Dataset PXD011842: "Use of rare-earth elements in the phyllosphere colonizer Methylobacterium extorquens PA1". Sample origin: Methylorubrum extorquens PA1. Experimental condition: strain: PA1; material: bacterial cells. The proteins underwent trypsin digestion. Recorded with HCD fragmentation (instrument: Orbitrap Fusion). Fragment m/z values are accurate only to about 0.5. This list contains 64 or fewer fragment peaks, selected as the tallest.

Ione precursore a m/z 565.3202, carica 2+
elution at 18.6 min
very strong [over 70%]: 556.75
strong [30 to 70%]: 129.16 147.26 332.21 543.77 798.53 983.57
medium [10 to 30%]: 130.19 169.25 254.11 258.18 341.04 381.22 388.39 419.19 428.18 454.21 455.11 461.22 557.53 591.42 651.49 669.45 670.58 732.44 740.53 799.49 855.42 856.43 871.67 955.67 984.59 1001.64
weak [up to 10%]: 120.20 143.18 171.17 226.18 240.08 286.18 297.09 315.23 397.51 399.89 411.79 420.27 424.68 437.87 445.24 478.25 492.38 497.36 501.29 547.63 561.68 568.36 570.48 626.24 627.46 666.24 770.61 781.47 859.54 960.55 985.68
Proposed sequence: AGLRGLTEGQK 99%
Chemical formula: C47H84N16O16 | Monoisotopic mass: 1128.6251 Da | Mass error: +0.6 ppm | Explained intensity: 55% | From protein: Cold-shock protein (cspE, A0A1S1P5F5) | Position in protein: 37-47 | Neutral mass: 1128.626 Da | Order taken from the database: A1-G2, L3-R4, G5-L6
Annotation:
129.16	b(2) or y(1)-H2O
147.26	y(1)
258.18	y(2)-NH3
315.23	y(3)-NH3
332.21	y(3)
381.22	b(4)-NH3
399.89	b(8)^2
461.22	y(4)
501.29	y(9)^2
556.75	precursor-H2O^2
568.36	b(6)
651.49	b(7)-H2O
669.45	b(7)
732.44	y(7)
781.47	b(8)-NH3
798.53	b(8)
799.49	b(8) 13C
855.42	b(9)
856.43	b(9) 13C
983.57	b(10)
1001.64	y(9)